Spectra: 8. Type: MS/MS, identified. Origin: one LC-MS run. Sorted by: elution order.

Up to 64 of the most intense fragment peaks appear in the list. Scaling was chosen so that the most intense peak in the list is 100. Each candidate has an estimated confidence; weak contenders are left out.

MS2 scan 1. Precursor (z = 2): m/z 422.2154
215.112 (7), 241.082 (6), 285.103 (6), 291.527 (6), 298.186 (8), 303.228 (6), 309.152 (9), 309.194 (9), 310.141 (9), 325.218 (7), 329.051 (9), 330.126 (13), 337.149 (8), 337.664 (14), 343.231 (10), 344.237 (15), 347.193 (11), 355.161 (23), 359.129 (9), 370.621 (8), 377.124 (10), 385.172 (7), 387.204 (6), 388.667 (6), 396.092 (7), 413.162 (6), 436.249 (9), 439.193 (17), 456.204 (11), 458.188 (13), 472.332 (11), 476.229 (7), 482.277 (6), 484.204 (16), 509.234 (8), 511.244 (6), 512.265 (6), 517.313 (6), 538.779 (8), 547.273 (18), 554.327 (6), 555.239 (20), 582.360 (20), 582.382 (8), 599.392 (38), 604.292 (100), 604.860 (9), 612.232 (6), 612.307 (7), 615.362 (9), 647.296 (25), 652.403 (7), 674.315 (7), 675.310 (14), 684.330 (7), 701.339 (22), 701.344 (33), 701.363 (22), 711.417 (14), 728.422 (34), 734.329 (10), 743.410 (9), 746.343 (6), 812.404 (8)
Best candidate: AAPGAEEAK [0.99]
Calculated mass: 842.4134 Da | Matched intensity: 30% | Taxon: Caulobacter vibrioides | Residues the ladder does not order: E7-K9
Peaks accounted for:
  604.292 y6
  701.344 y7
  355.161 internal PGAE
  555.239 internal PGAEEA
  547.273 y5
  484.204 internal PGAEE
  330.126 internal AEE
  347.193 y3
  684.330 y7-NH3
  476.229 y4

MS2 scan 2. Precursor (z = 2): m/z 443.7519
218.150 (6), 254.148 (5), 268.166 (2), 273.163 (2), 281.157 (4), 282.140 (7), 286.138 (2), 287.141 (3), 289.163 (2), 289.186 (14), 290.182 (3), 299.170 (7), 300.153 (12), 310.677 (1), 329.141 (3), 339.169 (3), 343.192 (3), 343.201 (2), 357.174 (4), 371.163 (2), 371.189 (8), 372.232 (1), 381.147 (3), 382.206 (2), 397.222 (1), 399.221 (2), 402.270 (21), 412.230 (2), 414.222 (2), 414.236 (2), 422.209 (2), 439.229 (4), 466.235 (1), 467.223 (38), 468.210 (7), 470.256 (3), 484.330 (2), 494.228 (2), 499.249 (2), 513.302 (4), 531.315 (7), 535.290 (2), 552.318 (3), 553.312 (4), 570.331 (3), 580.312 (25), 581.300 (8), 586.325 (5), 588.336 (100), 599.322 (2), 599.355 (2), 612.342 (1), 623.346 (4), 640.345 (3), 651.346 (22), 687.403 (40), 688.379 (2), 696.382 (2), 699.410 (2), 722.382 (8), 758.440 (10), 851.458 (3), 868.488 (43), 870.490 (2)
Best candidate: QAVGEIAAK [0.99]
Calculated mass: 885.4920 Da | Matched intensity: 69% | Taxon: Caulobacter vibrioides | Residues the ladder does not order: A8-K9
Peaks accounted for:
  588.336 y6
  687.403 y7
  467.223 b5-H2O
  580.312 b6-H2O
  651.346 b7-H2O
  402.270 y4
  289.186 y3
  300.153 internal GEI
  758.440 y8
  371.189 internal GEIA
  722.382 b8-H2O
  531.315 y5
  468.210 b5-NH3
  299.170 b3
  218.150 y2
  281.157 b3-H2O
  513.302 y5-H2O
  357.174 internal AVGE
  339.169 b4-NH3
  286.138 internal VGE
  399.221 internal VGEI

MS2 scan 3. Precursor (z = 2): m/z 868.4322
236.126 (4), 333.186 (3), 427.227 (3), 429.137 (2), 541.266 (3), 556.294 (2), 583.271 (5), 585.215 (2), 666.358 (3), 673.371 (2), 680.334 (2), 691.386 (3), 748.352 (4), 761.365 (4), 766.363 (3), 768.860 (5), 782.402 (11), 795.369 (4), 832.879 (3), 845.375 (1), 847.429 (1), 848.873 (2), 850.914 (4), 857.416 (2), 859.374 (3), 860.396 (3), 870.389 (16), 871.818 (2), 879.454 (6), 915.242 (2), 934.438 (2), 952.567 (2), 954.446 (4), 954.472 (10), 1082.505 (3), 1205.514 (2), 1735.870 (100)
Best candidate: AKPEDIQPPPQSDSAR [0.90]
Calculated mass: 1734.8537 Da | Matched intensity: 19% | Taxon: Caulobacter vibrioides | Residues the ladder does not order: A1-K2, P3-D5, P9-D13, S14-R16
Peaks accounted for:
  782.402 b7
  954.472 y9
  879.454 b8
  768.860 y14²⁺
  541.266 b5
  1082.505 y10
  333.186 y3
  857.416 y8

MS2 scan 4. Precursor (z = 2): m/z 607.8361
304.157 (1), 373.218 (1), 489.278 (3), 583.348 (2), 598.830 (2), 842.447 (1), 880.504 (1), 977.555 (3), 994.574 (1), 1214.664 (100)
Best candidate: GYPSARPIPTR [0.90]
Calculated mass: 1213.6568 Da | Matched intensity: 99% | Taxon: Caulobacter vibrioides | Residues the ladder does not order: G1-Y2, P3-R6, P7-I8, P9-R11
Peaks accounted for:
  1214.664 parent
  489.278 y9-NH3²⁺
  977.555 y9-NH3
  598.830 parent-H2O²⁺
  583.348 y5
  842.447 b8
  994.574 y9
  373.218 y3
  880.504 y8-NH3

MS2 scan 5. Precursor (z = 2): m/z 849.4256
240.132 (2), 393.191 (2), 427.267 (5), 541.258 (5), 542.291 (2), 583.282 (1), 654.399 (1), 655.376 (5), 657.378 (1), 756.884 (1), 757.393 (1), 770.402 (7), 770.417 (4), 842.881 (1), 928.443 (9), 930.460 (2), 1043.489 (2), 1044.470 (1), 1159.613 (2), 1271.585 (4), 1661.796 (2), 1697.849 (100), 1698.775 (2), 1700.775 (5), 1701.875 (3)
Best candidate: GQKIDLDPDIENGAGR [0.90]
Calculated mass: 1696.8380 Da | Matched intensity: 78% | Taxon: Caulobacter vibrioides | Residues the ladder does not order: G1-Q2, K3-I4, P8-R16
Peaks accounted for:
  1697.849 parent
  928.443 y9
  770.402 b7
  427.267 b4
  655.376 b6
  1271.585 y12
  542.291 b5
  756.884 y14²⁺

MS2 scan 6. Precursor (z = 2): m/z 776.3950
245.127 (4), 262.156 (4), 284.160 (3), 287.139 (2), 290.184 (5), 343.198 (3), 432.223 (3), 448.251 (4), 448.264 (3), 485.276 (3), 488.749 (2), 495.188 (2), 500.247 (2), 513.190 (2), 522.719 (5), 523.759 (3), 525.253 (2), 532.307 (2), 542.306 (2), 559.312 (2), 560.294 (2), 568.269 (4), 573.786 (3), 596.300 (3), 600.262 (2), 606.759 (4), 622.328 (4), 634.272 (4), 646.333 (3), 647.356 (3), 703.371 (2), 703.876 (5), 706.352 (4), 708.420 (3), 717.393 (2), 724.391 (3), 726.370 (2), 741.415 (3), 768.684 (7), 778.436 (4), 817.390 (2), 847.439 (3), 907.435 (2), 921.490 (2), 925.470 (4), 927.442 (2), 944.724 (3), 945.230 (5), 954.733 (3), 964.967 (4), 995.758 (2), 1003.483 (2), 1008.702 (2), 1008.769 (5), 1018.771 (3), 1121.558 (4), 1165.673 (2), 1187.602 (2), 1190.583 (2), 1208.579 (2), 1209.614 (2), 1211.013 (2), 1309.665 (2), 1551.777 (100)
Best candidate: FPVSQFEASAAQAAK [0.90]
Calculated mass: 1550.7729 Da | Matched intensity: 43% | Taxon: Caulobacter vibrioides | Residues the ladder does not order: F1-P2, Q5-F6, A8-S9, A10-K15
Peaks accounted for:
  1551.777 parent
  706.352 b6
  245.127 b2
  1121.558 y11
  1208.579 y12
  488.749 y10-NH3²⁺
  717.393 y8
  817.390 b7-H2O
  1190.583 y12-H2O
  559.312 y6

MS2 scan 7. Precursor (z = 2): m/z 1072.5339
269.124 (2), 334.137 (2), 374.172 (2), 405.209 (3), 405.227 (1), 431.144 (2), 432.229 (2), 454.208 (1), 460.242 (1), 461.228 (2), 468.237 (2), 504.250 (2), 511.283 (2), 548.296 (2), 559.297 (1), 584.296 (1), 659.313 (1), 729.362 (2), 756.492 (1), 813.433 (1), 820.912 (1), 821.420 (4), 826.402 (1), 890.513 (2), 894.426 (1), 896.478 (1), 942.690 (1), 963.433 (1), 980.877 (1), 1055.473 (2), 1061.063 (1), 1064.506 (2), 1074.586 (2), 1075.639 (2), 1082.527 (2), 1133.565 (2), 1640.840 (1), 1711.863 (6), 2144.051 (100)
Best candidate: FEGVAPGAYAVAVSHDLNGNR [0.90]
Calculated mass: 2143.0447 Da | Matched intensity: 72% | Taxon: Caulobacter vibrioides | Residues the ladder does not order: F1-G3, P6-A8, Y9-V11, V13-R21
Peaks accounted for:
  2144.051 parent
  1711.863 y17
  504.250 b5
  729.362 b8
  334.137 b3
  1064.506 y10-H2O
  1082.527 y10
  1133.565 b12
  820.912 y16²⁺
  894.426 y8-H2O
  1640.840 y16

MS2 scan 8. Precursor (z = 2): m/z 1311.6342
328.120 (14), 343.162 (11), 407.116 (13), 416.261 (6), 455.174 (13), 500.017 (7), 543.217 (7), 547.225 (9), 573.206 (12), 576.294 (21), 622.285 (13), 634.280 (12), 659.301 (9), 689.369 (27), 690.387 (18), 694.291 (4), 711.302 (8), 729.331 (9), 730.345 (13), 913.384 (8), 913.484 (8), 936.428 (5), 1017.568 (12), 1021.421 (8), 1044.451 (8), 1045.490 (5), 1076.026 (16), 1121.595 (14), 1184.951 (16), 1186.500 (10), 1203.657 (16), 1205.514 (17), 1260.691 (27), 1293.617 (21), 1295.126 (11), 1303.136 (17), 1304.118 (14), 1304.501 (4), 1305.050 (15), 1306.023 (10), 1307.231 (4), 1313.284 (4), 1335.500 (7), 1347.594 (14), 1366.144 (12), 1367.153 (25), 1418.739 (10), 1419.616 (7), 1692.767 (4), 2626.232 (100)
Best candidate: QDEVSVADSLC(cam)ASGSVSQILC(cam)LQR [0.90]
Calculated mass: 2621.2425 Da | Matched intensity: 31% | Taxon: Caulobacter vibrioides | Residues the ladder does not order: Q1-V4, S5-A7, D8-C11, A12-S13, S15-V16, Q18-I19, L22-R24
Peaks accounted for:
  689.369 y5
  1260.691 y11
  576.294 y4
  1303.136 parent-NH3²⁺
  1076.026 y20²⁺
  1203.657 y10
  455.174 b4-NH3
  1017.568 y8
  1186.500 b11-H2O
  1418.739 y13
  729.331 b7
  913.484 y7-NH3
  913.384 b9-H2O
  1419.616 b14
  416.261 y3
  1692.767 b17

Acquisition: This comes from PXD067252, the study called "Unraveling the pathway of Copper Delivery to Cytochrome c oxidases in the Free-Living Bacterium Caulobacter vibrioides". The sample material stems from Caulobacter vibrioides NA1000. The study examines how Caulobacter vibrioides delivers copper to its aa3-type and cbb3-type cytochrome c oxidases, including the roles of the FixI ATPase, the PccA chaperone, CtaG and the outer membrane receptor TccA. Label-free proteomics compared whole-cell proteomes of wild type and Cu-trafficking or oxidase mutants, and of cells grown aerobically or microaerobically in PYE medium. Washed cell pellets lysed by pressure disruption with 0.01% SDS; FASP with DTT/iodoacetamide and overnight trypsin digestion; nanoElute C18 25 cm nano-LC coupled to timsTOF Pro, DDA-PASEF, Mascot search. Experimental condition: strain: NA1000; material: whole cells. The protease used was trypsin. Instrument = timsTOF Pro.